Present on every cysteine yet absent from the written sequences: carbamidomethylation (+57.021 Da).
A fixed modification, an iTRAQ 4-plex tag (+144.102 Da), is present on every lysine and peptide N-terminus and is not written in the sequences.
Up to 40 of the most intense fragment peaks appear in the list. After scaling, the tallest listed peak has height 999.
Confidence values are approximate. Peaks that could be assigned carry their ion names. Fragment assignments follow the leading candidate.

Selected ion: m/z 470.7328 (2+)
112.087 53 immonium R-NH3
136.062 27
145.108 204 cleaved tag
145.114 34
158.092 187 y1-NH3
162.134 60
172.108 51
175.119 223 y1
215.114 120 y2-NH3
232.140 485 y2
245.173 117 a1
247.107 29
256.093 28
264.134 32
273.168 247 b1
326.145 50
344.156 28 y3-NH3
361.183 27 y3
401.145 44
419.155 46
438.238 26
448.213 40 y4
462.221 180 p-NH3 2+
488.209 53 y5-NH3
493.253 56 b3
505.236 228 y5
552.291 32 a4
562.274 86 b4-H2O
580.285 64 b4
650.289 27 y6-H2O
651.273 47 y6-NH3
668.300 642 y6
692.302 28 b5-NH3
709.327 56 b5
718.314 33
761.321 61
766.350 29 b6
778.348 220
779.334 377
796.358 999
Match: QYGSEGR
Certainty: 0.99
Modifications: only the fixed ones
Theoretical neutral mass: 939.4532 Da
Precursor error: -2.3 ppm
Share of listed intensity explained: 61%
Bond coverage: 6 of 6
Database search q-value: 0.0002
Residues whose order the peaks leave open: none

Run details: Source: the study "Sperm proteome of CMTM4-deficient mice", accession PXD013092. Material from Mus musculus was analysed. Recorded for this sample: material: sperm; itraq mix: Cmtm4 knockout and wild type. Protease for the digest: trypsin. The instrument was Q Exactive.